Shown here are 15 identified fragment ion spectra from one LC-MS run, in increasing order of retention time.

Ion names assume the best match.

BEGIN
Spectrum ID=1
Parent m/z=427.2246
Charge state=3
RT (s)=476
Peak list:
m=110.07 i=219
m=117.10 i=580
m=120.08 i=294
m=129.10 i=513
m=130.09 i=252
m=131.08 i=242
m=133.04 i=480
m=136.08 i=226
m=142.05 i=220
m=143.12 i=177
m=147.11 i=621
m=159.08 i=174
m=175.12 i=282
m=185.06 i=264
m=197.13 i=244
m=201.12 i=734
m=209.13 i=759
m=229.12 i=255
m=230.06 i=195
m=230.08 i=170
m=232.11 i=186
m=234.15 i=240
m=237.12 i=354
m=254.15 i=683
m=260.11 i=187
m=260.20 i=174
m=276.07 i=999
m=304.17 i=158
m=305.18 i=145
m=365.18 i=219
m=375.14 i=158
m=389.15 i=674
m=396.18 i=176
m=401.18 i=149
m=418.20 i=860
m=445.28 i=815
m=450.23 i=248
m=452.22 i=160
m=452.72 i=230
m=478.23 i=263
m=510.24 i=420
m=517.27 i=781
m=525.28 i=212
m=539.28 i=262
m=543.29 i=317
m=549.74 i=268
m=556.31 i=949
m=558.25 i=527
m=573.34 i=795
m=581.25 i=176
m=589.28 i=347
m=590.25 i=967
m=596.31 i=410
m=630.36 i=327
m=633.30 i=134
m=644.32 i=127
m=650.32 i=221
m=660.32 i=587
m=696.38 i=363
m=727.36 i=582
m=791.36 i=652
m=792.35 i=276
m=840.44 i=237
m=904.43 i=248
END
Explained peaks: 418.20 [y3], 517.27 [y4], 630.36 [y5], 175.12 [y1], 136.08 [imm(Y)], 650.32 [b5], 304.17 [y2], 401.18 [y3-NH3], 633.30 [b5-NH3]
Interpretation: KYTEQLVNER
How sure: 0.90
Modified residues: none
Neutral mass: 1278.652 Da
Likely also present: VC[Carbamidomethyl]DLMAHM[Oxidation]ASK [z=3] - 147.11 [y1], 234.15 [y2], 260.11 [b2], 305.18 [y3], 375.14 [b3], 452.22 [y4], 589.28 [y5], 660.32 [y6], 791.36 [y7]

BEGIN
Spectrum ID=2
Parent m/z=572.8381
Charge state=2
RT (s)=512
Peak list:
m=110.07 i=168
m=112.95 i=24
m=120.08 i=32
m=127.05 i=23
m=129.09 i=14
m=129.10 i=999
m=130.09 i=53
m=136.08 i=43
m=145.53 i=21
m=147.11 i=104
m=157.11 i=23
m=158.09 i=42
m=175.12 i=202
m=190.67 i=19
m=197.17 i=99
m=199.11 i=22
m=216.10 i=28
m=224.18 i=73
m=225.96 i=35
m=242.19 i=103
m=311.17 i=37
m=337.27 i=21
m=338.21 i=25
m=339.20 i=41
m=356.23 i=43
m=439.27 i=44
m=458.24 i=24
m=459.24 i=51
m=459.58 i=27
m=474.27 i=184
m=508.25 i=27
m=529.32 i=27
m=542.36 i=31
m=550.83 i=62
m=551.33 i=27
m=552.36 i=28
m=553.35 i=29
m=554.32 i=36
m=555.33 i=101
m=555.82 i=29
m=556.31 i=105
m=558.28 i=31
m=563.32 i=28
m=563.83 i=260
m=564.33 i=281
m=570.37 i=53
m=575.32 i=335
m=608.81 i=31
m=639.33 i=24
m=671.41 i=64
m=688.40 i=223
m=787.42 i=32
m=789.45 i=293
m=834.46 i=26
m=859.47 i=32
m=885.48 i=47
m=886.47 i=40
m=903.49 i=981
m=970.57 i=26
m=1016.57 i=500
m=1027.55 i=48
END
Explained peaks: 903.49 [y8], 1016.57 [y9], 575.32 [y5], 789.45 [y7], 564.33 [p-NH3²⁺], 563.83 [p-H2O²⁺], 688.40 [y6], 175.12 [y1], 474.27 [y4], 242.19 [b2], 224.18 [b2-H2O], 671.41 [b6], 570.37 [b5], 885.48 [y8-H2O], 439.27 [b4-H2O], 356.23 [b3], 158.09 [y1-NH3], 339.20 [b3-NH3], 886.47 [y8-NH3], 558.28 [y5-NH3], 216.10 [NT internal], 970.57 [b9], 157.11 [y1-H2O], 199.11 [TP internal]
Interpretation: KLNTLTPTTR
How sure: 0.99
Modified residues: none
Neutral mass: 1143.662 Da

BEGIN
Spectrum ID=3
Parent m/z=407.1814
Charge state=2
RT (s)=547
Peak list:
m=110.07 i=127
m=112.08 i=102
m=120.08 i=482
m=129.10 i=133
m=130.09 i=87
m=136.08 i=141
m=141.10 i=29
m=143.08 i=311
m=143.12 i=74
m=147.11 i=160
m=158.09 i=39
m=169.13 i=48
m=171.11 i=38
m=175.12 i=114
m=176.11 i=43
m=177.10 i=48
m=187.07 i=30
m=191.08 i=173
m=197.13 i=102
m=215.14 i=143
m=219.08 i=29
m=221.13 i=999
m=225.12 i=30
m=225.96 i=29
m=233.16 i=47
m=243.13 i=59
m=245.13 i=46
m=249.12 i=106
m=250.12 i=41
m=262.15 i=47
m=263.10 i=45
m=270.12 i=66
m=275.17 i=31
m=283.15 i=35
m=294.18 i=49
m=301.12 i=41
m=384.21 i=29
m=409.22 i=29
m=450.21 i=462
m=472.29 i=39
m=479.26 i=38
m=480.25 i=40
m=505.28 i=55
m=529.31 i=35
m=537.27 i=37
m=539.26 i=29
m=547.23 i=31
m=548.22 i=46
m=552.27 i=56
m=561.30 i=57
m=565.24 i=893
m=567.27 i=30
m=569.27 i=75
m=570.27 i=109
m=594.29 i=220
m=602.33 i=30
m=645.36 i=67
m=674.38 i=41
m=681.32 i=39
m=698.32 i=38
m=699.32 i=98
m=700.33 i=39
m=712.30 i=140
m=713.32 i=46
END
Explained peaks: 221.13 [a2], 565.24 [y5], 120.08 [imm(F)], 450.21 [y4], 191.08 [MS-CO internal], 712.30 [y6], 175.12 [y1], 249.12 [b2], 262.15 [y2], 245.13 [y2-NH3], 548.22 [y5-NH3], 263.10 [FD internal], 158.09 [y1-NH3], 547.23 [y5-H2O], 219.08 [MS internal]
Interpretation: TFDGMSR
How sure: 0.98
Modified residues: none
Neutral mass: 812.348 Da

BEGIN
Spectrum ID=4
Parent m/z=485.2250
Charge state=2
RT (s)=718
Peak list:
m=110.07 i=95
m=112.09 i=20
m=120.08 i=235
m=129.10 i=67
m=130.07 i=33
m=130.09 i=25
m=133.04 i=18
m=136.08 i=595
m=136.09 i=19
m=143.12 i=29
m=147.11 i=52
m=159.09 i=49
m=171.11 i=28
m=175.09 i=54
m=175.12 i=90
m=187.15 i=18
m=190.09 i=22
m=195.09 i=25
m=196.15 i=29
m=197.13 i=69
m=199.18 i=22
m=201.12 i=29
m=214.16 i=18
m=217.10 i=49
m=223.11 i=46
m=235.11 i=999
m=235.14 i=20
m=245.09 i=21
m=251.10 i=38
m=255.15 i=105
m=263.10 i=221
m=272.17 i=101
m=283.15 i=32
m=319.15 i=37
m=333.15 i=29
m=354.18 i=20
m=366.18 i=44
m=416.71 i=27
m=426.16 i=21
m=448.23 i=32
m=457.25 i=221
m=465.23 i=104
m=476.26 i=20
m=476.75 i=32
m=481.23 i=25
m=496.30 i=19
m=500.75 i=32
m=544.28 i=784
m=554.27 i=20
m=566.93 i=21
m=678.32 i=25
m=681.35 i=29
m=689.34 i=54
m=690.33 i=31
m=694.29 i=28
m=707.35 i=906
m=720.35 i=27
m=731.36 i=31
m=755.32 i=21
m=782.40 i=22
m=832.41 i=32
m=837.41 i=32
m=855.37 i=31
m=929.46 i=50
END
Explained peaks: 235.11 [a2], 707.35 [y6], 544.28 [y5], 136.08 [imm(Y)], 120.08 [imm(F)], 457.25 [y4], 263.10 [b2], 255.15 [y2-NH3], 272.17 [y2], 175.12 [y1], 689.34 [y6-H2O], 223.11 [YS-CO internal], 251.10 [YS internal], 245.09 [b2-H2O], 426.16 [b3], 354.18 [y6²⁺], 112.09 [imm(R-NH3)]
Interpretation: DFYSGQPR
How sure: 0.99
Modified residues: none
Neutral mass: 968.435 Da

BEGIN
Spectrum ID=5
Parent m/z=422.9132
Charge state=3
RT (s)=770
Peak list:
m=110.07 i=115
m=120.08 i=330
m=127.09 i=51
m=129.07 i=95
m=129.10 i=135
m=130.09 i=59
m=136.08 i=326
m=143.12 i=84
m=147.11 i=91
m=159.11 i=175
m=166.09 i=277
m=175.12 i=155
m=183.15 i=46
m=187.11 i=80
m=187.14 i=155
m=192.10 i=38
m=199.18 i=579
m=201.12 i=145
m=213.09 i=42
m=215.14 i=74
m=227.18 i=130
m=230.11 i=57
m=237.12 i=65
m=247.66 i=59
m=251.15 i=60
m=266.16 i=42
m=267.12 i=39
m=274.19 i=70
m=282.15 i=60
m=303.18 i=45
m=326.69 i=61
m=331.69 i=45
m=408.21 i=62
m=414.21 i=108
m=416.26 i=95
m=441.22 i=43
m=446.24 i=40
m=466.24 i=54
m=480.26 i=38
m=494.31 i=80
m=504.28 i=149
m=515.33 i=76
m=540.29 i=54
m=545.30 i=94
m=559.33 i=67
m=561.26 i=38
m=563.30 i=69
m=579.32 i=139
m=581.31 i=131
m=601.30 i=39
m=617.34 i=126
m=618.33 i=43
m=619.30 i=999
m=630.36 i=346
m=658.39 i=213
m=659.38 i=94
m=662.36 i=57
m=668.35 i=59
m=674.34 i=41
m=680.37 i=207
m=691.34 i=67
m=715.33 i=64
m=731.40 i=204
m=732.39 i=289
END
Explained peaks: 658.39 [b6], 504.28 [b9²⁺], 129.10 [y1-H2O], 110.07 [imm(H)], 147.11 [y1], 494.31 [y4], 559.33 [b5], 247.66 [y4²⁺], 130.09 [y1-NH3], 446.24 [b4]
Interpretation: KM[Oxidation]VAIVDPHIK
How sure: 0.90
Modified residues: oxidation on M2
Neutral mass: 1265.718 Da
Likely also present: LTDVIQR [z=2] - 175.12 [y1], 215.14 [b2], 303.18 [y2], 416.26 [y3], 515.33 [y4], 630.36 [y5], 731.40 [y6]

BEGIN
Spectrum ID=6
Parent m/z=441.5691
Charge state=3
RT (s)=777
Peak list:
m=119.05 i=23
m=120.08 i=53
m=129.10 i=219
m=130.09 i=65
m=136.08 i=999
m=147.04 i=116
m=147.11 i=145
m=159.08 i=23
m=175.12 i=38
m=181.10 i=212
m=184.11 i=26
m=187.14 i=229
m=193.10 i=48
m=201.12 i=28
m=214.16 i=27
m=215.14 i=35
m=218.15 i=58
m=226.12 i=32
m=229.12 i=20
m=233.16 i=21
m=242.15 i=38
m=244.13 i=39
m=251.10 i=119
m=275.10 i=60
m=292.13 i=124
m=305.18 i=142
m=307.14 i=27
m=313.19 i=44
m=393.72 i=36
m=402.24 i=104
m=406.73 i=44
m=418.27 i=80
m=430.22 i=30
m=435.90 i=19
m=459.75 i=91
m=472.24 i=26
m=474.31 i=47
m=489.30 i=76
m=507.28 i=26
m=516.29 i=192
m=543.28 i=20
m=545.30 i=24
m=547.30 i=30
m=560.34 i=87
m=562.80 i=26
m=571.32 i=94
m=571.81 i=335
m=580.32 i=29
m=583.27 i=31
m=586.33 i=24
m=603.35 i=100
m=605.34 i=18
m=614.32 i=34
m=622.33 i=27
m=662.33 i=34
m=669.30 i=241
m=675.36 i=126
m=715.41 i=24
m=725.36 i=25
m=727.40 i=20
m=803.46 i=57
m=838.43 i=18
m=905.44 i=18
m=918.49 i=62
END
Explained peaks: 136.08 [imm(Y)], 571.81 [y11-NH3²⁺], 129.10 [y1-H2O], 516.29 [y10²⁺], 147.11 [y1], 305.18 [y3], 675.36 [y7], 292.13 [b2], 402.24 [y8²⁺], 571.32 [y11-H2O²⁺], 459.75 [y9²⁺], 560.34 [y6], 418.27 [y4], 489.30 [y5], 130.09 [y1-NH3], 918.49 [y9], 275.10 [b2-NH3], 218.15 [y2], 803.46 [y8], 244.13 [DK internal], 242.15 [QL internal], 393.72 [y8-NH3²⁺], 580.32 [y11²⁺], 201.12 [y2-NH3], 214.16 [QL-CO internal], 507.28 [y10-H2O²⁺], 472.24 [LDKD internal], 159.08 [SA internal], 229.12 [LD internal], 435.90 [p-NH3³⁺], 905.44 [b8]
Interpretation: YQLDKDAAISAK
How sure: 0.99
Modified residues: none
Neutral mass: 1321.685 Da

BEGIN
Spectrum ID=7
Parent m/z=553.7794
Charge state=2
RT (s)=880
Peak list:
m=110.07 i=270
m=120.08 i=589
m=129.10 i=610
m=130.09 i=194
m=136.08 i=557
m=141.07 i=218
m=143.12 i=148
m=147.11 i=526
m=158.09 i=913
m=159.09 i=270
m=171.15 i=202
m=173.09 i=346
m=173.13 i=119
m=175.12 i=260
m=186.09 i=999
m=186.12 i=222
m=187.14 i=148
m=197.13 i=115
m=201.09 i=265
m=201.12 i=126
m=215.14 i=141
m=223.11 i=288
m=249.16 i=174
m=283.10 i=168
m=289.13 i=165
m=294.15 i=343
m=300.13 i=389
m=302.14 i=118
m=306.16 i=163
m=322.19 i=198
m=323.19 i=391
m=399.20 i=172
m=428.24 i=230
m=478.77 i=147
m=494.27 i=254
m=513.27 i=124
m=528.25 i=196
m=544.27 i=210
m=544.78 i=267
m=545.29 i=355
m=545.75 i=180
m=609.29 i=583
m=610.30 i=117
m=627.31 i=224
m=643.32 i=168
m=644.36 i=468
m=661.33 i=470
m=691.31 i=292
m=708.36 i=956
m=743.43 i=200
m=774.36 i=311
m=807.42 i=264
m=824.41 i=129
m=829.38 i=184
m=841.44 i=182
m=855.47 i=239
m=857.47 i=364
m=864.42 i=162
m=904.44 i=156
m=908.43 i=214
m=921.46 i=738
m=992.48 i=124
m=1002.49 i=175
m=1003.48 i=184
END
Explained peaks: 186.09 [b2], 708.36 [y6], 158.09 [a2], 921.46 [y8], 129.10 [y1-H2O], 609.29 [y5], 147.11 [y1], 644.36 [y6-CH4SO], 300.13 [b3], 857.47 [y8-CH4SO], 545.29 [y5-CH4SO], 294.15 [y2], 544.78 [p-H2O²⁺], 807.42 [y7], 494.27 [y4], 743.43 [y7-CH4SO], 130.09 [y1-NH3], 399.20 [b4], 283.10 [b3-NH3], 904.44 [y8-NH3], 302.14 [VDS internal]
Interpretation: NANVVDSIM[Oxidation]K
How sure: 0.99
Modified residues: oxidation on M9
Neutral mass: 1105.544 Da

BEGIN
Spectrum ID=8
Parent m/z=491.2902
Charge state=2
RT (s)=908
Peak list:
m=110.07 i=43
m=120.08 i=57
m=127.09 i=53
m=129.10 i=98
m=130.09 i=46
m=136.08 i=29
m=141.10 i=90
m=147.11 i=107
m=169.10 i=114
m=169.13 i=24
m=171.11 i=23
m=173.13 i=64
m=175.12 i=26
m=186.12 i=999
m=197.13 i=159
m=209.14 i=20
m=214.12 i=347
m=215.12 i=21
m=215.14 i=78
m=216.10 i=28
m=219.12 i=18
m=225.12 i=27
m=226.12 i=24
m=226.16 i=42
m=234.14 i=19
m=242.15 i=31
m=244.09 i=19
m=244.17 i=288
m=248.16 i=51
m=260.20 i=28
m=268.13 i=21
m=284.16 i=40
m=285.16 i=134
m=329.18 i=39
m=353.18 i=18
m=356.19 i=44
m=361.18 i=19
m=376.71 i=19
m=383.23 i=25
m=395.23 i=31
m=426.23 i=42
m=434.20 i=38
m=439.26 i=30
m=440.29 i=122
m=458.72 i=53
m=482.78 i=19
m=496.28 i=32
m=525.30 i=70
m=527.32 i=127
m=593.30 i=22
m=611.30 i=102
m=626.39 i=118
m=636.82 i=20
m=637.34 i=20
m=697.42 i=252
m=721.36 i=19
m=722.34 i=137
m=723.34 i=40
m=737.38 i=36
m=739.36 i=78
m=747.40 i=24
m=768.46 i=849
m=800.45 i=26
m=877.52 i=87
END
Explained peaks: 186.12 [a2], 768.46 [y8], 214.12 [b2], 244.17 [y2], 697.42 [y7], 197.13 [PV internal], 285.16 [b3], 527.32 [y5], 440.29 [y4], 626.39 [y6], 147.11 [y1], 129.10 [y1-H2O], 130.09 [y1-NH3], 356.19 [b4], 226.16 [y2-H2O], 284.16 [VSP internal], 329.18 [AAVS internal], 242.15 [VAA internal], 383.23 [VSPV internal], 169.13 [PV-CO internal], 171.11 [VA internal], 268.13 [b3-NH3], 482.78 [p-NH3²⁺]
Interpretation: NVAAVSPVPK
How sure: 0.99
Modified residues: none
Source protein: Drebrin (SMAX5B_012231, A0A2U9B777)
Organism: Scophthalmus maximus
Neutral mass: 980.566 Da
Likely also present: ELQDTFTK [z=2] - 248.16 [y2], 395.23 [y3], 496.28 [y4], 611.30 [y5], 739.36 [y6]

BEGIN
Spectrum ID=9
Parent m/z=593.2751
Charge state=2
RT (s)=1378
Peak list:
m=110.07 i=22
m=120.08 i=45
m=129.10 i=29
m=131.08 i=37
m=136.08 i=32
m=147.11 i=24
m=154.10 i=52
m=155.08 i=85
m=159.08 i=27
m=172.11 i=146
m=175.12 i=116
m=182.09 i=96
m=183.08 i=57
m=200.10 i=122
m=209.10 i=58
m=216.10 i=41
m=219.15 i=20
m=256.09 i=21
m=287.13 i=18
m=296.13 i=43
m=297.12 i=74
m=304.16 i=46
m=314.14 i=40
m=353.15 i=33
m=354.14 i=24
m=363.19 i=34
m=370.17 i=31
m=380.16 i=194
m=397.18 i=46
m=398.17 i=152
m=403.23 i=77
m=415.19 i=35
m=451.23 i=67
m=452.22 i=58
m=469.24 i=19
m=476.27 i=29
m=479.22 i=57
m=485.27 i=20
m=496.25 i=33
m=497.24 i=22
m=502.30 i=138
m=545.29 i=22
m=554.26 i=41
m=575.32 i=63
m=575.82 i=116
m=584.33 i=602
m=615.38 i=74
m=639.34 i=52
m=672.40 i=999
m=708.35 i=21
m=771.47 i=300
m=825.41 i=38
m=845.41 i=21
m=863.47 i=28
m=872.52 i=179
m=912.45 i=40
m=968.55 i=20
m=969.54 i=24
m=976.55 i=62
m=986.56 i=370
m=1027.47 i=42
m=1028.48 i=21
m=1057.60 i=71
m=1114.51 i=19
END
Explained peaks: 639.34 [y5], 1027.47 [y8], 912.45 [y7], 825.41 [y6], 131.08 [a2], 363.19 [y3], 136.08 [imm(Y)], 476.27 [y4], 129.10 [y1-H2O], 159.08 [b2], 147.11 [y1], 256.09 [b3-H2O], 1114.51 [y9]
Interpretation: ASDSWYISEK
How sure: 0.90
Modified residues: none
Neutral mass: 1184.536 Da
Likely also present: QANTVGLVVER [z=2] - 175.12 [y1], 200.10 [b2], 304.16 [y2], 314.14 [b3], 403.23 [y3], 415.19 [b4], 502.30 [y4], 615.38 [y5], 672.40 [y6], 771.47 [y7], 872.52 [y8], 986.56 [y9], 1057.60 [y10]

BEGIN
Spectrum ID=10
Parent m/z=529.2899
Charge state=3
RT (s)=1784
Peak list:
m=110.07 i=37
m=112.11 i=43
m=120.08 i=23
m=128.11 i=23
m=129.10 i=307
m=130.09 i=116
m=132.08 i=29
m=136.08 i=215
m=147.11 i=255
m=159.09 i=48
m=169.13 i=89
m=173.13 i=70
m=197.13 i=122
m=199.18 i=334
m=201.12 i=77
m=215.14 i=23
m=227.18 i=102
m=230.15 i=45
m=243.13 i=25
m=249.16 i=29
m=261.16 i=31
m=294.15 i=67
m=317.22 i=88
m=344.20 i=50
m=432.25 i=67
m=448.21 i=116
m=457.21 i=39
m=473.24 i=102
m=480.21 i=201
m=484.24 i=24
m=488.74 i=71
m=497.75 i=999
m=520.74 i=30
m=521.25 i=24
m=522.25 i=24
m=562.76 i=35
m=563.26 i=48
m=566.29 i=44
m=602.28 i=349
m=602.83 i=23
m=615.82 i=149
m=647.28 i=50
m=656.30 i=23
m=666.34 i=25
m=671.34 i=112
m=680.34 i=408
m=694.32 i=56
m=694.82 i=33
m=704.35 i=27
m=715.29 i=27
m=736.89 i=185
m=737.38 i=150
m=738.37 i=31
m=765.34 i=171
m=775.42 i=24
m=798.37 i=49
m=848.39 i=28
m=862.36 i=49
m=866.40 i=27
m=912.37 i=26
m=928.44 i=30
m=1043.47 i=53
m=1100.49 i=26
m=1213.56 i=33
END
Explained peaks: 680.34 [y12²⁺], 199.18 [a2], 129.10 [y1-H2O], 147.11 [y1], 136.08 [imm(Y)], 736.89 [y13²⁺], 130.09 [y1-NH3], 671.34 [y12-H2O²⁺], 227.18 [b2], 566.29 [y10²⁺], 110.07 [imm(H)], 261.16 [y2], 666.34 [y5]
Interpretation: LLVEHGASIYIENK
How sure: 0.90
Modified residues: none
Neutral mass: 1584.848 Da

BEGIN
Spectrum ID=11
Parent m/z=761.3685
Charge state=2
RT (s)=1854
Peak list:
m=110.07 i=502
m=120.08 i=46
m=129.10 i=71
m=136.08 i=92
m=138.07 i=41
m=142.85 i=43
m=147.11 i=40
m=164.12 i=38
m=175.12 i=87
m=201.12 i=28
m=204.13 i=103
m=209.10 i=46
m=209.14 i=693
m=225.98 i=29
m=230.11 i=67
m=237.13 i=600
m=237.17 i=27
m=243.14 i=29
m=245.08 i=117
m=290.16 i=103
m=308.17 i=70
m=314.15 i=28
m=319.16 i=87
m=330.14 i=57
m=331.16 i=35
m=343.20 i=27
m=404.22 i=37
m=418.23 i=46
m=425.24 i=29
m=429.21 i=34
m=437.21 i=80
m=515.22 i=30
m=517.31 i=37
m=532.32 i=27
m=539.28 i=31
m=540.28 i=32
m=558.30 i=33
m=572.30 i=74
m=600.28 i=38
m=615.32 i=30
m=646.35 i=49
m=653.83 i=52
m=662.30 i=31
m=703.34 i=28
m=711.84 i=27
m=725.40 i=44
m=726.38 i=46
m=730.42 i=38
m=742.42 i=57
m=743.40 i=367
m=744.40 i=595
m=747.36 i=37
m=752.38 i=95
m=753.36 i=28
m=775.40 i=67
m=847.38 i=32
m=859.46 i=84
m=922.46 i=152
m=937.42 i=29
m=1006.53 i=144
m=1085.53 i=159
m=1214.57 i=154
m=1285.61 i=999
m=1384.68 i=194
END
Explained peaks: 1285.61 [y10], 209.14 [a2], 237.13 [b2], 110.07 [imm(H)], 1384.68 [y11], 1085.53 [y8], 1214.57 [y9], 922.46 [y7], 290.16 [b3-H2O], 752.38 [p-H2O²⁺], 136.08 [imm(Y)], 175.12 [y1], 437.21 [b4], 308.17 [b3], 775.40 [y6], 230.11 [QT internal], 646.35 [y5], 120.08 [imm(F)], 600.28 [b5], 404.22 [y3], 747.36 [b6], 517.31 [y4], 243.14 [EL internal], 343.20 [LQT internal]
Interpretation: HVAEYFEELQTR
How sure: 0.99
Modified residues: none
Neutral mass: 1520.722 Da

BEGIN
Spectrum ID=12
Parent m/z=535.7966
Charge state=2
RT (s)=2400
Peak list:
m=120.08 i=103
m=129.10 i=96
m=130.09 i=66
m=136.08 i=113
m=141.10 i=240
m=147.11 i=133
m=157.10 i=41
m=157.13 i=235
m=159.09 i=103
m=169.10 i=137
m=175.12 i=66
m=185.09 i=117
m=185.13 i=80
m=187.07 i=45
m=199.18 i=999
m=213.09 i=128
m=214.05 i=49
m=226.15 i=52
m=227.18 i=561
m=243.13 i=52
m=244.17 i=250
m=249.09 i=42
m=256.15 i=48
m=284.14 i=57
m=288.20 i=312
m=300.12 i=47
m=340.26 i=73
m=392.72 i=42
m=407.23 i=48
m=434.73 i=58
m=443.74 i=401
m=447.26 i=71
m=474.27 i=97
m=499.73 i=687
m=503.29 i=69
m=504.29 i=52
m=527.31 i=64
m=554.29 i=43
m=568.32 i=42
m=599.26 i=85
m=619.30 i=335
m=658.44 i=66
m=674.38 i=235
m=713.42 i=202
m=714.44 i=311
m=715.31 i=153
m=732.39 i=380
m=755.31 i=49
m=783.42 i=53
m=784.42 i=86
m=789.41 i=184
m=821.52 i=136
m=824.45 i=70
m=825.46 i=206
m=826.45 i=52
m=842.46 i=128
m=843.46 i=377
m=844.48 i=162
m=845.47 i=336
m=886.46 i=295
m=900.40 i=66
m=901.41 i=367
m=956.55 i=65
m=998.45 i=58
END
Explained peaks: 443.74 [y8²⁺], 288.20 [y2], 886.46 [y8], 674.38 [y6], 157.13 [a2], 789.41 [y7], 474.27 [y4], 185.13 [b2], 175.12 [y1], 434.73 [y8-H2O²⁺]
Interpretation: ALPDSIADLR
How sure: 0.99
Modified residues: none
Neutral mass: 1069.579 Da

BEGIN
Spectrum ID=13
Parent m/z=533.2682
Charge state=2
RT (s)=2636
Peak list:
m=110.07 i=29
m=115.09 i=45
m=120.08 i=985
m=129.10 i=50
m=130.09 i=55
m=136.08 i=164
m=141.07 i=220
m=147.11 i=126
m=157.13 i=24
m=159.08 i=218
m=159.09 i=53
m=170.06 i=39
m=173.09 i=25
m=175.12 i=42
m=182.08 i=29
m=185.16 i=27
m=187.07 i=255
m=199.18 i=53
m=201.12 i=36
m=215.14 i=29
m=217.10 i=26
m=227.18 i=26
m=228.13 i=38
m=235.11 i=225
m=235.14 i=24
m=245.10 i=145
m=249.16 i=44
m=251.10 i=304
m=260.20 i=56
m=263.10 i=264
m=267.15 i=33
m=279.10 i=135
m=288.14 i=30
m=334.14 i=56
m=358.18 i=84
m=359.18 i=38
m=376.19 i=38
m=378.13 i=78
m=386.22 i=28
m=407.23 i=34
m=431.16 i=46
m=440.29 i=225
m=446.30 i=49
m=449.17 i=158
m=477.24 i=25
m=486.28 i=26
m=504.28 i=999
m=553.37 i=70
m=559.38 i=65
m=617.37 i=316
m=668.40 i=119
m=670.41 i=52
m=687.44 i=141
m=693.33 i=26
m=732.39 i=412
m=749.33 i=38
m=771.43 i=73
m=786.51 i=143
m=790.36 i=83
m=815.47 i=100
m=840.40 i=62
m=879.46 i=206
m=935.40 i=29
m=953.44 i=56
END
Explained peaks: 504.28 [y4], 120.08 [imm(F)], 732.39 [y6], 617.37 [y5], 263.10 [DF internal], 187.07 [b2], 440.29 [y4-CH4SO], 235.11 [DF-CO internal], 159.08 [a2], 879.46 [y7], 449.17 [b4], 245.10 [PM[Oxidation] internal], 147.11 [y1], 668.40 [y6-CH4SO], 815.47 [y7-CH4SO], 358.18 [IPM[Oxidation] internal], 553.37 [y5-CH4SO], 334.14 [b3], 260.20 [y2], 130.09 [y1-NH3], 129.10 [y1-H2O], 431.16 [b4-H2O], 376.19 [FDI internal], 407.23 [y3], 217.10 [PM[Oxidation]-CO internal], 486.28 [y4-H2O]
Interpretation: ADFDIPM[Oxidation]IK
How sure: 0.99
Modified residues: oxidation on M7
Neutral mass: 1064.522 Da

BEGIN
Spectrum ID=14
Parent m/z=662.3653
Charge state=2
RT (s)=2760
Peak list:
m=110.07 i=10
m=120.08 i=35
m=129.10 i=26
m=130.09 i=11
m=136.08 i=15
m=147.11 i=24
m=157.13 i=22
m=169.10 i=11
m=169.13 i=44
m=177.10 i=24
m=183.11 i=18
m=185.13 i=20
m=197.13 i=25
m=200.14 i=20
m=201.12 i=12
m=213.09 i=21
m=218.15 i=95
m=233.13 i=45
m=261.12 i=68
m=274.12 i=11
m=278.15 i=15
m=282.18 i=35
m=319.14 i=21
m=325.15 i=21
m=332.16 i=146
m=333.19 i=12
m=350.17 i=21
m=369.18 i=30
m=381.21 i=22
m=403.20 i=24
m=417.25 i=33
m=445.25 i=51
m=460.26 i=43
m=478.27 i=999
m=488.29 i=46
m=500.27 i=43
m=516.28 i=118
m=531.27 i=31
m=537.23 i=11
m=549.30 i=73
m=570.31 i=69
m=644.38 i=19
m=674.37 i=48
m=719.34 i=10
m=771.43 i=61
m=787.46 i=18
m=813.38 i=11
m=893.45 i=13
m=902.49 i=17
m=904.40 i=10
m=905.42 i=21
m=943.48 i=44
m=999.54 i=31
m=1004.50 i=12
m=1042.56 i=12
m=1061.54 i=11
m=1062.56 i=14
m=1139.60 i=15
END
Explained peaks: 570.31 [y11²⁺], 771.43 [y7], 674.37 [y6], 943.48 [y9], 282.18 [b3], 157.13 [a2], 185.13 [b2], 1139.60 [y11], 1042.56 [y10], 333.19 [y3]
Interpretation: AIPVGDPLLDGTR
How sure: 0.90
Modified residues: none
Neutral mass: 1322.716 Da

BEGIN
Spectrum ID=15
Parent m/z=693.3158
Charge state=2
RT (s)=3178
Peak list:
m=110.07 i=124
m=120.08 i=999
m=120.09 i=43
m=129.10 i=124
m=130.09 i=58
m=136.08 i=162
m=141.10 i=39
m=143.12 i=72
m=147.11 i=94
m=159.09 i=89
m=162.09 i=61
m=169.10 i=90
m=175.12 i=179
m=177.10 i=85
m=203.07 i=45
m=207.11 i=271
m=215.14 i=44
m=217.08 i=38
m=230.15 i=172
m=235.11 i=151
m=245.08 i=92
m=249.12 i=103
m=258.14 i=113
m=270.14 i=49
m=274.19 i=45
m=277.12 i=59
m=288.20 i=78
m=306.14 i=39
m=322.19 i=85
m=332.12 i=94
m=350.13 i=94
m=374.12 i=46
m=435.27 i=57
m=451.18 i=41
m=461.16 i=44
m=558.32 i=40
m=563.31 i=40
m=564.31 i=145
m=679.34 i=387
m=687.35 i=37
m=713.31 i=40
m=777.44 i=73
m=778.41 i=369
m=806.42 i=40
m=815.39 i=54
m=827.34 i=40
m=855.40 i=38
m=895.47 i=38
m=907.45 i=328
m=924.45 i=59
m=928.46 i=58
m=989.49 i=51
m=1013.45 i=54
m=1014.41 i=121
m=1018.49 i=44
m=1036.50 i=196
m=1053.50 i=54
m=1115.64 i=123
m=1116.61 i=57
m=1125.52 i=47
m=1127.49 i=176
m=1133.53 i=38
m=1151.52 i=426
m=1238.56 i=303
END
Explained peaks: 120.08 [imm(F)], 1151.52 [y9], 679.34 [y5], 778.41 [y6], 907.45 [y7], 1238.56 [y10], 207.11 [a2], 1036.50 [y8], 175.12 [y1], 235.11 [b2], 564.31 [y4], 332.12 [b3-H2O], 350.13 [b3], 245.08 [DE internal], 322.19 [y2], 435.27 [y3], 374.12 [DEE internal], 203.07 [SD internal], 1018.49 [y8-H2O], 217.08 [DE-CO internal]
Interpretation: FSDEEVDELFR
How sure: 0.99
Modified residues: none
Neutral mass: 1384.617 Da

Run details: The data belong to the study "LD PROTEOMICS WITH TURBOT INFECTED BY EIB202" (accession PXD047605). Sample species: Scophthalmus maximus. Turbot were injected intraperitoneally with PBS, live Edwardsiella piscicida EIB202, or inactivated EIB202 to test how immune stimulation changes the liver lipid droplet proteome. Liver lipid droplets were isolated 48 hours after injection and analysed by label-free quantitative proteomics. Conditions of this sample: material: liver lipid droplets; time: 48 hours post-injection; treatment: PBS injection (control). The protease used was trypsin. Note that the data were acquired on Q Exactive HF with HCD fragmentation.